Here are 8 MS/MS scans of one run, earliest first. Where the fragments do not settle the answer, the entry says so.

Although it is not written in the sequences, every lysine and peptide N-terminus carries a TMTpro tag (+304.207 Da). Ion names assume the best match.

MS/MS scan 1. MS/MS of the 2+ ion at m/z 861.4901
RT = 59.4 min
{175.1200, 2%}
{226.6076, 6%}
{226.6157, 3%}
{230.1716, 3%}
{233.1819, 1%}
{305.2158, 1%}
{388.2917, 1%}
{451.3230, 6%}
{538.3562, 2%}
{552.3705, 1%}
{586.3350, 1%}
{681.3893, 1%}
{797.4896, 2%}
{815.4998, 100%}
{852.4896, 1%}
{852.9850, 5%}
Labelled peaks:
y1 +R: 175.12
b9(2+): 681.39
p-H2O(2+): 852.49
p-NH3(2+): 852.99
cleaved tag: 305.22
Best match: LRITESEEVVSR (60%)
Precursor neutral mass: 1720.966 Da

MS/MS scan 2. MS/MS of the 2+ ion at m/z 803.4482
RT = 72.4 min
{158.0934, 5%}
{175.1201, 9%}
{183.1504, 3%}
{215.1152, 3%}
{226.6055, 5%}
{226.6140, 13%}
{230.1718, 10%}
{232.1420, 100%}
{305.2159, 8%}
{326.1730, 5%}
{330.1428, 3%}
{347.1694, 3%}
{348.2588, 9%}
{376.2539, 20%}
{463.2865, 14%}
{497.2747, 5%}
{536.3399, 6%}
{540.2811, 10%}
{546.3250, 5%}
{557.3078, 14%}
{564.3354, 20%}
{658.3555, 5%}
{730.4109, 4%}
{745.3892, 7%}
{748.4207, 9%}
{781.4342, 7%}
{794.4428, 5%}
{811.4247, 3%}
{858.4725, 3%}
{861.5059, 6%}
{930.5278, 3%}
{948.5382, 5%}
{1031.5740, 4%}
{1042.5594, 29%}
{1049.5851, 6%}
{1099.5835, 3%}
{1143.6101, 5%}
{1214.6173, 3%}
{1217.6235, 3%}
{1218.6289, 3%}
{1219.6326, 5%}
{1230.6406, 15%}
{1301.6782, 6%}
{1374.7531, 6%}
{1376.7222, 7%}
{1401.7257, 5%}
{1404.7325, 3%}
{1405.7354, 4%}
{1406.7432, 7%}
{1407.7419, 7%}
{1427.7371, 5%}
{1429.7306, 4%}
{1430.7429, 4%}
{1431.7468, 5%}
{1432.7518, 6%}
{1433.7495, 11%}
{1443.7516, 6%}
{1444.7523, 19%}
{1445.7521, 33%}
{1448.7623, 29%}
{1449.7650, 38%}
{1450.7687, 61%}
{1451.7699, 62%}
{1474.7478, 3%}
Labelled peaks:
y1 +R: 175.12
y2 +G: 232.14
y3 +D: 347.17
y5 +PL: 557.31
y6 +T: 658.36
y7 +S: 745.39
y8 +L: 858.47
y10 +PS: 1042.56
y11 +T: 1143.61
y12 +S: 1230.64
b1 +A: 376.25
b2 +S: 463.29
b3 +T: 564.34
b5 +PS: 748.42
b6 +L: 861.51
b7 +S: 948.54
b8 +T: 1049.59
b11 +PLD: 1374.75
y1-NH3: 158.09
y2-NH3: 215.12
y3-NH3: 330.14
y5-NH3: 540.28
b3-H2O: 546.33
b5-H2O: 730.41
b7-H2O: 930.53
b8-H2O: 1031.57
a1: 348.26
a3: 536.34
p-H2O(2+): 794.44
internal PLD: 326.17
cleaved tag: 305.22
Best match: ASTPSLSTPLDGR (99%)
Protein's organism: Mus musculus
Precursor neutral mass: 1604.882 Da

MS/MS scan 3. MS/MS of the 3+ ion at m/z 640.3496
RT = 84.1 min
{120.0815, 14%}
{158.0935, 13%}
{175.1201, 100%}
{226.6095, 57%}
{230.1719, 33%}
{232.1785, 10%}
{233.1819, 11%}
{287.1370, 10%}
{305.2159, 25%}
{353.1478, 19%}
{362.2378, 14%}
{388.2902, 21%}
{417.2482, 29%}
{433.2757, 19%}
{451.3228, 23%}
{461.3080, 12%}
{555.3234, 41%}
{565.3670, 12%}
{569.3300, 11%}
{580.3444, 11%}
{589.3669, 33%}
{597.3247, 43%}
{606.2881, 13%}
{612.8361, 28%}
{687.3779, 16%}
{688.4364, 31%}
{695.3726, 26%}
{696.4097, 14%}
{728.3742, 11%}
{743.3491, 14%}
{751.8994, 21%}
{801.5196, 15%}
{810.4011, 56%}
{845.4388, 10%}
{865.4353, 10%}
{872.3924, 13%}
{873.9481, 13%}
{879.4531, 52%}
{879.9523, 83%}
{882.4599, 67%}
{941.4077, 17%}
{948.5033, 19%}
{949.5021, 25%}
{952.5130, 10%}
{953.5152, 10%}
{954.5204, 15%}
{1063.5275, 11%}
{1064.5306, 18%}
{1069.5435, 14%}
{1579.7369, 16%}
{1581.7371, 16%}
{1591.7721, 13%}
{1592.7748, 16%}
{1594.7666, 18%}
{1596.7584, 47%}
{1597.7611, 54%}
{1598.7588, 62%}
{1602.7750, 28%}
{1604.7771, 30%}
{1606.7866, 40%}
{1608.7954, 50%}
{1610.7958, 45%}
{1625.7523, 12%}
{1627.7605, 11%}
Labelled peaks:
y1 +R: 175.12
y3 +LE: 417.25
y6(2+) +MKE: 555.32
y7(2+) +D: 612.84
b1 +G: 362.24
b2 +A: 433.28
b3 +F: 580.34
b4 +D: 695.37
b5 +D: 810.40
b7(2+) +MK: 687.38
b8(2+) +E: 751.90
y1-NH3: 158.09
y2-NH3: 287.14
F immonium: 120.08
cleaved tag: 305.22
Best match: GAFDDMKELER (99%)
Protein's organism: Mus musculus
Precursor neutral mass: 1918.027 Da

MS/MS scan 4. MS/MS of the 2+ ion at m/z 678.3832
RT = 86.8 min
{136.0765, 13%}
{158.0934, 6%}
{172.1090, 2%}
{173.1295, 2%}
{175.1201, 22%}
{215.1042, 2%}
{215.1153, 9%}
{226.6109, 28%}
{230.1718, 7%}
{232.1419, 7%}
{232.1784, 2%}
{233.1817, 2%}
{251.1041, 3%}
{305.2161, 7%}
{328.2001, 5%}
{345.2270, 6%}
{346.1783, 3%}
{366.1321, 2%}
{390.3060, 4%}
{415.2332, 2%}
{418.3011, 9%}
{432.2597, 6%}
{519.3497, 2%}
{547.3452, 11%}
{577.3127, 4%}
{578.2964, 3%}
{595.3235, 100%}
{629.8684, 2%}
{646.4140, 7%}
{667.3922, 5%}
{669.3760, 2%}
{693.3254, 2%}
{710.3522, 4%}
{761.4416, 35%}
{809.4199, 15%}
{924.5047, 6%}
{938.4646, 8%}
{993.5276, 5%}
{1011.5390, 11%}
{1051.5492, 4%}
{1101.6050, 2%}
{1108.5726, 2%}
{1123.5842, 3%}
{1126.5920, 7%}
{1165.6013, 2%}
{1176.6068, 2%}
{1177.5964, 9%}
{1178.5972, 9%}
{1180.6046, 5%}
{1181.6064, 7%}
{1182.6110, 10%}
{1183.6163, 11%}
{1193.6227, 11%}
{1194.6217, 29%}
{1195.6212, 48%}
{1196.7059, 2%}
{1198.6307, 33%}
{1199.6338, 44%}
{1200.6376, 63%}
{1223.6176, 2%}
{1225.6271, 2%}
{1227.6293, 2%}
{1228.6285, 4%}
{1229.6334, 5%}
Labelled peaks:
y1 +R: 175.12
y2 +G: 232.14
y3 +I: 345.23
y4 +S: 432.26
y5 +Y: 595.32
y6 +D: 710.35
y7 +V: 809.42
y8 +E: 938.46
b1 +L: 418.30
b2 +E: 547.35
b3 +V: 646.41
b4 +D: 761.44
b5 +Y: 924.50
b6 +S: 1011.54
y1-NH3: 158.09
y2-NH3: 215.12
y3-NH3: 328.20
y4-NH3: 415.23
y5-H2O: 577.31
y5-NH3: 578.30
y6-NH3: 693.33
b6-H2O: 993.53
a1: 390.31
a2: 519.35
p-H2O(2+): 669.38
internal VD: 215.10
internal YS: 251.10
internal DYS: 366.13
Y immonium: 136.08
cleaved tag: 305.22
Best match: LEVDYSIGR (99%)
Protein's organism: Mus musculus
Precursor neutral mass: 1354.752 Da

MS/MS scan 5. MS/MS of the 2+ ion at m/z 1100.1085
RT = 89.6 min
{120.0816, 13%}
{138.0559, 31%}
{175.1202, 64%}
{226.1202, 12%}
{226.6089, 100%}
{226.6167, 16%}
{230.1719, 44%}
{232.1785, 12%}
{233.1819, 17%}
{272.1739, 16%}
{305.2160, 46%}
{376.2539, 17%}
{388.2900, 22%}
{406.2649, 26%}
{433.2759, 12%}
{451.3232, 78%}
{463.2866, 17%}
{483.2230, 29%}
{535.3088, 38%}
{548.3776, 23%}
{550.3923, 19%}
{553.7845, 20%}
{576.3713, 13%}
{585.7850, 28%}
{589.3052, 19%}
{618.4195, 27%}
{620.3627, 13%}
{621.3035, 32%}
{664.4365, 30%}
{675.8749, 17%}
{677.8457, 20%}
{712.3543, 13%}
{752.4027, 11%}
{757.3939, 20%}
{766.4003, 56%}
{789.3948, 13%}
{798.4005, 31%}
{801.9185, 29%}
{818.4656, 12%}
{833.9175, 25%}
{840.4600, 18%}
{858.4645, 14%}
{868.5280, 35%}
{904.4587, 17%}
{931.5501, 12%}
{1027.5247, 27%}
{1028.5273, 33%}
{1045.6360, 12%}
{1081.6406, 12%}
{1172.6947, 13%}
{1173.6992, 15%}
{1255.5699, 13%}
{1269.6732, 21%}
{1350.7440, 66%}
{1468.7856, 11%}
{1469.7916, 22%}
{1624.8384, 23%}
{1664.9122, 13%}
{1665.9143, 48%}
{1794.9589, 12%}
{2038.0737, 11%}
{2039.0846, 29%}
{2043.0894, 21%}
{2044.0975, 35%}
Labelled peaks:
y1 +R: 175.12
y9: 1027.52
y13: 1468.79
y15 +PV: 1664.91
b1 +T: 406.26
b2 +E: 535.31
b5 +PVS: 818.47
b6 +I: 931.55
b8 +LQ: 1172.69
cleaved tag: 305.22
y9+i: 1028.53
b8+i: 1173.70
Best match: TEPVSILQPQTTVNPDR (90%)
Protein's organism: Mus musculus
Precursor neutral mass: 2198.202 Da

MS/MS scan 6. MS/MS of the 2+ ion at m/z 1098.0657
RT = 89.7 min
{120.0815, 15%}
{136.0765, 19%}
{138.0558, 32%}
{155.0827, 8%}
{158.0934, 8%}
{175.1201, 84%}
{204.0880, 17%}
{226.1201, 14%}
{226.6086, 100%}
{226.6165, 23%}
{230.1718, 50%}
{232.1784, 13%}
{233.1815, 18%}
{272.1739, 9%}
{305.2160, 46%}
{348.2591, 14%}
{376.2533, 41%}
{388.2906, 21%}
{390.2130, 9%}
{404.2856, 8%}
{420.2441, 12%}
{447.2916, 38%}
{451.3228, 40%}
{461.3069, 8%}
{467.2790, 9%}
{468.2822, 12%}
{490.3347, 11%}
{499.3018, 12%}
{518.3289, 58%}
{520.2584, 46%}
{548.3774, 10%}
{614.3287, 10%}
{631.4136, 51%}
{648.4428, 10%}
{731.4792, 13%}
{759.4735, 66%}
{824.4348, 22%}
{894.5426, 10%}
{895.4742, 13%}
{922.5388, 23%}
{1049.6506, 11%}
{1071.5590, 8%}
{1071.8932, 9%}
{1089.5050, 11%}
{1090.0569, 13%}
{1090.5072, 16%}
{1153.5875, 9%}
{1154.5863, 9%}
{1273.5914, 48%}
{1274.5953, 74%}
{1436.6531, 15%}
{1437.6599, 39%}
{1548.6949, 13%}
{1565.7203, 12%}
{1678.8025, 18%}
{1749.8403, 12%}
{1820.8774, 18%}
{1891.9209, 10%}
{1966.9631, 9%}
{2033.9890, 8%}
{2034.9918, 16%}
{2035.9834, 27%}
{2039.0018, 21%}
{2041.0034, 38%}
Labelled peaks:
y1 +R: 175.12
y4 +MVD: 520.26
y10: 1089.51
y12 +PS: 1273.59
y13 +Y: 1436.65
b1 +A: 376.25
b2 +A: 447.29
b3 +A: 518.33
b4 +L: 631.41
b5 +Q: 759.47
b6 +Y: 922.54
y1-NH3: 158.09
a1: 348.26
a3: 490.33
a5: 731.48
a6: 894.54
Y immonium: 136.08
cleaved tag: 305.22
y12+i: 1274.60
Best match: AAALQYPSPSAAQDMVDR (99%)
Protein's organism: Mus musculus
Precursor neutral mass: 2194.117 Da

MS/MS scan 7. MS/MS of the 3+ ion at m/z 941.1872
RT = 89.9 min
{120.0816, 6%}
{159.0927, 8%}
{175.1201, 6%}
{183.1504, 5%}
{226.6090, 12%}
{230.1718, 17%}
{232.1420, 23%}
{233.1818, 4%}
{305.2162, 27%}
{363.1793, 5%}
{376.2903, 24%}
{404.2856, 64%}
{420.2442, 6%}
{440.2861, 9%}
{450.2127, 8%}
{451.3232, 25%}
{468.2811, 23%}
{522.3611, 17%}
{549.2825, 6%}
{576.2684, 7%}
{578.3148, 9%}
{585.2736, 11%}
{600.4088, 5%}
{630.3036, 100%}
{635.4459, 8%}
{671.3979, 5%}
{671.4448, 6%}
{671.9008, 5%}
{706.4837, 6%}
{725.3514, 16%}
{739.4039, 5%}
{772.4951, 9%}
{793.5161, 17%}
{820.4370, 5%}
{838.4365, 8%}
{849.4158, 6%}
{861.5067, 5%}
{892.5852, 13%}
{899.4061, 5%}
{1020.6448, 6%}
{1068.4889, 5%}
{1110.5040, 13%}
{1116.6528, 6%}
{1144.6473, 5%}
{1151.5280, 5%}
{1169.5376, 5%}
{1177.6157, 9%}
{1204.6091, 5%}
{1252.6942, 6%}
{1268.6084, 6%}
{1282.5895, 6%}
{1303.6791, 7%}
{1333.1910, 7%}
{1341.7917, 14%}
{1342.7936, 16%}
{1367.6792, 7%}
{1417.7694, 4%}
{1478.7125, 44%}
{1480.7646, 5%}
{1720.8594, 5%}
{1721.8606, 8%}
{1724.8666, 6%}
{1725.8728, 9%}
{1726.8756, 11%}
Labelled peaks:
y1 +K: 451.32
y2 +A: 522.36
y3 +L: 635.45
y4 +A: 706.48
y5 +S: 793.52
y6 +V: 892.59
y7 +Q: 1020.64
y10 +PSH: 1341.79
y10(2+): 671.40
b1 +D: 420.24
b3 +SA: 578.31
b4 +M(ox): 725.35
b5 +I: 838.44
b7 +DD: 1068.49
b8 +T: 1169.54
b9 +V: 1268.61
b10 +V: 1367.68
b11 +I: 1480.76
b8-H2O: 1151.53
b9-CH4SO: 1204.61
b10-CH4SO: 1303.68
b20-NH3(2+): 1177.62
internal PSHQ: 450.21
internal PSHQV: 549.28
cleaved tag: 305.22
y10(2+)+i: 671.90
y10+i: 1342.79
Best match: DSAM(ox)IDDTVVIPSHQVSALAK (99%)
Protein's organism: Mus musculus
Precursor neutral mass: 2820.540 Da

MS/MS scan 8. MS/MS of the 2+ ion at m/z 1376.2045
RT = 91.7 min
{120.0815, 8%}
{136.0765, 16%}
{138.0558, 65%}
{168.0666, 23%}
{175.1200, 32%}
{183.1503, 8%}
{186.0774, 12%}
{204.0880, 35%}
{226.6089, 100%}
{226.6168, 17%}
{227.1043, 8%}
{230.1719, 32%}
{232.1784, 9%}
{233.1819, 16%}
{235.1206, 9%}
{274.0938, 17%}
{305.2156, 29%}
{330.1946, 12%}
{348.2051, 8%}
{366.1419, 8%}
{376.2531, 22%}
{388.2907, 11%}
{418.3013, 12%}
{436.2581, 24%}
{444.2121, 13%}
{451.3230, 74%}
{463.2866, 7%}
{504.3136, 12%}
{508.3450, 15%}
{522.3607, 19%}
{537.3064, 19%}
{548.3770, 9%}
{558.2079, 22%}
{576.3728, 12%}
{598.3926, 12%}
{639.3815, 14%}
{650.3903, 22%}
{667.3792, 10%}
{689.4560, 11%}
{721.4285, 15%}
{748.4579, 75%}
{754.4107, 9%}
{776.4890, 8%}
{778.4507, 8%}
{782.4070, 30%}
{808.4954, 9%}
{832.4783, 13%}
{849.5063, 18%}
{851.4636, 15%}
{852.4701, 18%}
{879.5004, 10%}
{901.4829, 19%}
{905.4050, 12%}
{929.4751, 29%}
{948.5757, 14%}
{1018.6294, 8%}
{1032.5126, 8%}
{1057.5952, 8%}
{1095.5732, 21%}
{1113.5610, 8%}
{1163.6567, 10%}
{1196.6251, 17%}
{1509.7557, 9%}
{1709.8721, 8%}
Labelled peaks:
y1 +K: 451.32
y2 +F: 598.39
b1 +A: 376.25
b2 +S: 463.29
b3 +L: 576.37
b4 +L: 689.46
b5 +S: 776.49
y4-H2O: 808.50
a3: 548.38
F immonium: 120.08
cleaved tag: 305.22
Best match: ASLLSFQDEEEENEEVFK (90%)
Protein's organism: Mus musculus
Precursor neutral mass: 2750.394 Da

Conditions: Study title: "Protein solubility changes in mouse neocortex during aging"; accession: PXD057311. Organism: Mus musculus. The sample: run type: fraction series; material: neocortex; fraction: basic pH fraction 64. Digestion enzyme: trypsin. Fragmentation was carried out by HCD, with Orbitrap Exploris 480 as the instrument.